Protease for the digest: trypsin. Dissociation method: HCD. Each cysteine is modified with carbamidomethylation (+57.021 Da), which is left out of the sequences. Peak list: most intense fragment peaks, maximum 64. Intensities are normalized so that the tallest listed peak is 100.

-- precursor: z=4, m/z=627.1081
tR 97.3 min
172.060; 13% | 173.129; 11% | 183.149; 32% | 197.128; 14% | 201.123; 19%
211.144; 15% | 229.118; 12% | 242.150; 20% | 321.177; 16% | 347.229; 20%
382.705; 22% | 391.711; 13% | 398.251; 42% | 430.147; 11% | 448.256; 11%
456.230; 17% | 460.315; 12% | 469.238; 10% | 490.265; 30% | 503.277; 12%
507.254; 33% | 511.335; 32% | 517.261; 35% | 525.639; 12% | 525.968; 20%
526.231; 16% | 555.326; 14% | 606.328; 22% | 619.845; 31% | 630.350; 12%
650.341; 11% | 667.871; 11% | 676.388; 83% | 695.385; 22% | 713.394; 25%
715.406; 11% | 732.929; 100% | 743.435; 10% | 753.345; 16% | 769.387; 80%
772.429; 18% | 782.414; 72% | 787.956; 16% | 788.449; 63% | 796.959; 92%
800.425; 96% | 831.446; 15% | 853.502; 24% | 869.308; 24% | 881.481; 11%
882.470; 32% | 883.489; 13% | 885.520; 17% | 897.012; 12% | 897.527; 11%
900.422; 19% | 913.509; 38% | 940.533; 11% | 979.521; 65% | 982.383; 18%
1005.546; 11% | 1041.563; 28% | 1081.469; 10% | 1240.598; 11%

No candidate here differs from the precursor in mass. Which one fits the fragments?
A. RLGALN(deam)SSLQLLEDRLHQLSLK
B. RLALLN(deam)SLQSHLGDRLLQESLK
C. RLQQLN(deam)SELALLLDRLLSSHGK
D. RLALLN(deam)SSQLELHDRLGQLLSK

Answer: A, RLGALN(deam)SSLQLLEDRLHQLSLK.

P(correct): 0.99
Peak annotations:
173.13  internal SL-CO
201.12  internal SL
229.12  internal LN(deam)
242.15  internal LQ
347.23  y3
391.71  b8-H2O(2+)
398.25  b4
448.26  b9-H2O(2+)
460.32  y4
511.34  b5
555.33  y9(2+)
619.85  y10(2+)
667.87  y11-NH3(2+)
676.39  y11(2+)
695.39  b7-H2O
713.39  b7
732.93  y12(2+)
772.43  a8
782.41  b8-H2O
787.96  y13-H2O(2+)
788.45  y13-NH3(2+)
796.96  y13(2+)
800.43  b8
853.50  y14(2+)
885.52  a9
897.01  y15(2+)
913.51  b9
940.53  y16(2+)
1041.56  b10